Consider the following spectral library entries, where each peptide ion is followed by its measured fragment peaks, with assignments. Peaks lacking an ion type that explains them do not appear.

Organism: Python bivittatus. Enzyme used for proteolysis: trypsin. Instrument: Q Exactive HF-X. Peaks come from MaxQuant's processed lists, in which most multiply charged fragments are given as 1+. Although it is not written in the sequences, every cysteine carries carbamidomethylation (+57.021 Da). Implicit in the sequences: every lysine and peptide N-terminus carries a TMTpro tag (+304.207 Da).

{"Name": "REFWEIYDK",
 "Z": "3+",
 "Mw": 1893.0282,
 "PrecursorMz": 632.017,
 "peakList": [[120.081,14.41,"immonium F"],[136.076,29.14,"immonium Y"],[159.092,19.78,"immonium W"],[305.214,19.37,"intact tag"],[451.320,51.19,"y1"],[566.347,29.45,"y2"],[573.331,9.15,"b2-NH3"],[720.400,18.70,"b3-NH3"],[729.410,32.92,"y3"],[842.493,10.36,"y4"],[1024.554,35.49,"a5"],[1035.523,21.43,"b5-NH3"],[1052.548,100.00,"b5"],[1165.633,19.25,"b6"]]}
Chance of being right: 0.99

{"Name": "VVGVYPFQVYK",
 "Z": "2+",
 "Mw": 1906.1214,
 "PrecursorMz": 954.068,
 "peakList": [[120.081,6.04,"immonium F"],[136.076,7.19,"immonium Y"],[217.133,3.88,"internal PF-CO"],[245.128,2.89,"internal PF"],[305.214,34.30,"intact tag"],[373.187,22.24,"internal PFQ"],[376.287,37.62,"a1"],[404.282,100.00,"b1"],[451.319,58.50,"y1"],[472.255,8.76,"internal PFQV"],[475.356,3.80,"a2"],[503.351,40.87,"b2"],[536.250,4.29,"internal YPFQ"],[560.372,48.34,"b3"],[614.383,63.77,"y2"],[631.446,23.06,"a4"],[635.319,7.45,"internal PFQVY"],[659.440,83.59,"b4"],[713.451,25.68,"y3"],[794.508,14.53,"a5"],[822.503,85.69,"b5"],[841.509,14.65,"y4"],[988.578,3.44,"y5"],[989.583,3.82,"y5 M+1"],[1085.630,92.33,"y6"],[1194.683,16.76,"b8"],[1248.694,36.08,"y7"],[1293.752,12.23,"b9"],[1404.785,19.03,"y9"],[1456.811,4.76,"b10"]]}
Chance of being right: 0.99

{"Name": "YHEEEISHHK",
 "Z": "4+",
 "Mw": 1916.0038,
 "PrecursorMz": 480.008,
 "peakList": [[110.072,100.00,"immonium H"],[136.076,1.65,"immonium Y"],[197.103,3.29,"internal SH-CO"],[225.098,2.14,"internal SH"],[241.082,1.42,"internal EE-H2O"],[259.093,1.84,"internal EE"],[267.109,1.31,"internal HE"],[275.125,1.60,"internal HH"],[305.214,12.56,"intact tag"],[440.283,8.28,"a1"],[451.320,28.30,"y1"],[463.281,1.12,"y5++"],[468.278,35.74,"b1"],[487.730,2.05,"b5-H2O++"],[525.195,1.03,"internal HEEE"],[570.368,1.78,"y2-H2O"],[577.341,11.74,"a2"],[588.379,37.70,"y2"],[605.337,19.84,"b2"],[706.385,2.68,"a3"],[725.438,5.14,"y3"],[734.380,13.51,"b3"],[812.470,4.94,"y4"],[863.422,15.10,"b4"],[964.469,4.21,"a5"],[992.464,28.39,"b5"],[1054.595,2.35,"y6"],[1105.549,6.43,"b6"],[1165.628,1.57,"y7-H2O"],[1174.572,10.02,"b7-H2O"],[1183.640,4.35,"y7"],[1192.579,6.71,"b7"],[1294.675,1.76,"y8-H2O"],[1312.685,4.48,"y8"],[1449.742,1.61,"y9"],[1917.014,5.12,"prec"]]}
Chance of being right: 0.99

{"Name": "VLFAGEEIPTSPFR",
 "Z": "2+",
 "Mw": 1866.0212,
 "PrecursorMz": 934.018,
 "peakList": [[120.081,6.46,"immonium F"],[175.119,17.51,"y1"],[305.214,26.75,"intact tag"],[376.288,40.69,"a1"],[402.213,18.42,"y3-NH3"],[404.283,100.00,"b1"],[419.240,13.09,"y3"],[489.245,4.28,"y4-NH3"],[489.372,4.07,"a2"],[506.272,7.79,"y4"],[517.367,45.46,"b2"],[636.440,6.67,"a3"],[664.435,30.24,"b3"],[687.346,17.98,"y6-NH3"],[704.373,39.72,"y6"],[735.472,21.26,"b4"],[792.494,6.66,"b5"],[817.457,42.55,"y7"],[921.537,17.62,"b6"],[946.499,8.20,"y8"],[1022.584,3.93,"a7"],[1050.579,41.12,"b7"],[1075.544,5.61,"y9"],[1132.563,34.08,"y10"],[1135.670,3.93,"a8"],[1163.663,28.16,"b8"],[1203.600,42.28,"y11"]]}
Chance of being right: 0.99

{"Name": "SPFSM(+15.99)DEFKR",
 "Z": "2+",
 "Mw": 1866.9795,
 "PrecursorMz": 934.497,
 "peakList": [[175.119,20.57,"y1"],[305.214,15.27,"intact tag"],[364.251,15.62,"a1"],[392.246,75.15,"b1"],[608.373,7.56,"a3"],[636.368,6.86,"b3"],[695.404,4.29,"a4"],[723.398,7.14,"b4"],[754.489,12.04,"y3"],[866.504,4.00,"y4-NH3"],[883.532,43.26,"y4"],[921.463,12.41,"b6-CH4SO"],[925.492,4.85,"prec-H2O++"],[985.461,4.13,"b6"],[998.557,6.23,"y5"],[1081.597,3.77,"y6-CH4SO"],[1168.629,6.41,"y7-CH4SO"],[1412.749,56.28,"y9-CH4SO"],[1476.746,14.37,"y9"],[1867.984,100.00,"prec"]]}
Chance of being right: 0.99

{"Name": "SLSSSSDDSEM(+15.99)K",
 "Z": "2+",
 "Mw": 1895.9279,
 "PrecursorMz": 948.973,
 "peakList": [[305.214,12.20,"intact tag"],[392.246,19.10,"b1"],[451.320,15.46,"y1"],[477.336,3.66,"a2"],[505.330,11.94,"b2"],[534.357,11.37,"y2-CH4SO"],[592.363,9.85,"b3"],[598.355,5.25,"y2"],[663.399,2.84,"y3-CH4SO"],[679.394,6.10,"b4"],[748.416,2.50,"b5-H2O"],[750.432,16.88,"y4-CH4SO"],[766.427,5.39,"b5"],[814.430,12.19,"y4"],[853.459,3.62,"b6"],[865.459,9.22,"y5-CH4SO"],[929.457,5.28,"y5"],[968.486,17.44,"b7"],[980.487,2.72,"y6-CH4SO"],[1067.519,3.46,"y7-CH4SO"],[1083.513,27.14,"b8"],[1131.517,2.77,"y7"],[1154.549,5.01,"y8-CH4SO"],[1170.544,5.47,"b9"],[1218.550,2.47,"y8"],[1241.583,6.63,"y9-CH4SO"],[1271.591,4.38,"a10"],[1281.569,2.48,"b10-H2O"],[1299.588,15.10,"b10"],[1305.577,3.04,"y9"],[1328.613,9.14,"y10-CH4SO"],[1382.623,6.23,"b11-CH4SO"],[1392.613,4.32,"y10"],[1441.699,4.58,"y11-CH4SO"],[1446.629,3.35,"b11"],[1896.934,100.00,"prec"]]}
Chance of being right: 0.99